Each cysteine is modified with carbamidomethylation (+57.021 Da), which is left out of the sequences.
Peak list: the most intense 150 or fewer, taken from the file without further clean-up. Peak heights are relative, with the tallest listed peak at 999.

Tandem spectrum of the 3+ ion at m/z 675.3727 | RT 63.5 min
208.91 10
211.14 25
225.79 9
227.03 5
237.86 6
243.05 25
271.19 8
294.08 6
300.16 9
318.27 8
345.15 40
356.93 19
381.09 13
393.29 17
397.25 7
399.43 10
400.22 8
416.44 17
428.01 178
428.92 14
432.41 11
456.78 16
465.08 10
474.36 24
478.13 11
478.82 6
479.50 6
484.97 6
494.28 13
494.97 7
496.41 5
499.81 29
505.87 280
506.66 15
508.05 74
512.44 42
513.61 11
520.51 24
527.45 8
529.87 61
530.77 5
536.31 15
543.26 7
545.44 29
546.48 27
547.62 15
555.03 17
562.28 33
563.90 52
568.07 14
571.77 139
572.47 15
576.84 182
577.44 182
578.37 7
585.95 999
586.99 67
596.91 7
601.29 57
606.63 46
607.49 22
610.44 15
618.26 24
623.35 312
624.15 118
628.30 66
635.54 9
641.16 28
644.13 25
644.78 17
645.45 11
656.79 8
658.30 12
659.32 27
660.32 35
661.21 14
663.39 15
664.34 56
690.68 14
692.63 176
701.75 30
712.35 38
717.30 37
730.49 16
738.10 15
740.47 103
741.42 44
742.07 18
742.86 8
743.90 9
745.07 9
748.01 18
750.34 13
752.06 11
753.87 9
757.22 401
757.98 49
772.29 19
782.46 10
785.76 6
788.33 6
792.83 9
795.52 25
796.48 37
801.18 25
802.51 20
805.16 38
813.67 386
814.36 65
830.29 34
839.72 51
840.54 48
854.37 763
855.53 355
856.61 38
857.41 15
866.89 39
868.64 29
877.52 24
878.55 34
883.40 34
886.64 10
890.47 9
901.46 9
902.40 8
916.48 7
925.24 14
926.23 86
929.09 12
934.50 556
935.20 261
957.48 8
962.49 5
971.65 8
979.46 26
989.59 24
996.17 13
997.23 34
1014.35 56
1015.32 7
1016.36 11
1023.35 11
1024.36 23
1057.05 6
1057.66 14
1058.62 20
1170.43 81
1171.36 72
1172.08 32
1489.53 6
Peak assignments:
585.95,b_10++
854.37,y_8
934.50,y_16++
757.22,y_7
813.67,y_14++
855.53,y_8 iso1
623.35,y_16+++
505.87,y_9++
576.84,b_10-H2O++
428.01,y_8++
692.63,y_12++
740.47,b_13++
926.23,y_16-NH3++
1170.43,b_10
1171.36,b_10 iso1
1014.35,b_9
345.15,y_3
562.28,y_10++
641.16,b_6
644.13,y_6
243.05,a_3
877.52,y_15++
1015.32,b_9 iso1
Leading candidate: GVNQLEEMLRPLVEAGLR
ID confidence: near certain
Other candidates: nothing close
PTMs: none; Elemental formula: C87H150N26O27S; Calculated monoisotopic mass: 2023.0884 Da; Intensity explained: 62%; Bond coverage: 11 of 17; Protein match: Delta-aminolevulinic acid dehydratase (Alad, P10518); Location: 57-74; Specificity: one end was not made by the enzyme; Order taken from the database: G1-V2, L5-E6, E7-M8, E14-A15, G16-R18

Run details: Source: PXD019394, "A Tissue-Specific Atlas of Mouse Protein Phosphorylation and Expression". The specimen is from Mus musculus. Tissue protein extracts separated by SDS-PAGE (65 µg), gel slices digested in-gel with trypsin; phosphopeptides enriched by SCX fractionation and IMAC; LC-MS/MS on LTQ-Velos-Orbitrap. Recorded for this sample: run type: fraction series; material: testis; extract: phosphopeptides, SCX-IMAC enrichment; fraction: 11. The peptides result from digestion with trypsin. Which fragmentation method? CID. Expect fragment mass errors of up to 0.5 m/z.